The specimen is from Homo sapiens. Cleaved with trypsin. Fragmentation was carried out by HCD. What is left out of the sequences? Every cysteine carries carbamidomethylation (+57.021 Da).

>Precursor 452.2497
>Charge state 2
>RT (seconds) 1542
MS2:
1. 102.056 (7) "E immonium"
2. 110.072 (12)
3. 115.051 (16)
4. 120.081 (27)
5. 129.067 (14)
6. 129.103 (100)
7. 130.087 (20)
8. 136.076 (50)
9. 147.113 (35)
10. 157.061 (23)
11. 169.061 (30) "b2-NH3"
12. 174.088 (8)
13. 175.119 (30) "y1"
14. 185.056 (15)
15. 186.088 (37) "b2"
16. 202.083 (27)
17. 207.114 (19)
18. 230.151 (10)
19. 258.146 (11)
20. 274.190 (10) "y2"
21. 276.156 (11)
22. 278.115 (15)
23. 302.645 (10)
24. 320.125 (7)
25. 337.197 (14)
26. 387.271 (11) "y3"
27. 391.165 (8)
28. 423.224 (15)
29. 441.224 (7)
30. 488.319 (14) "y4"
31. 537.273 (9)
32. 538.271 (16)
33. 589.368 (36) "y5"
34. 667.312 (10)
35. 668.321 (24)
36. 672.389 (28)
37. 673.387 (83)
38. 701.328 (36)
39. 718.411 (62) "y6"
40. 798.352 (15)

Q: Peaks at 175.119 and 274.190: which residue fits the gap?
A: The interval measures 99.071 and matches valine (V), residue mass 99.068.

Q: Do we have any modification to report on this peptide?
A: None to report.

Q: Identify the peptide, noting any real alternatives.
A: GQETTLVR
Posterior probability: 99%

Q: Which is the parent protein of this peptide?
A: Fatty acid-binding protein, heart (FABP3, P05413), residues 100 to 107.

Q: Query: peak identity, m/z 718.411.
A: Ion: y6. m/z: 718.411. Corresponds to the last 6 residues (ETTLVR), charge 1+.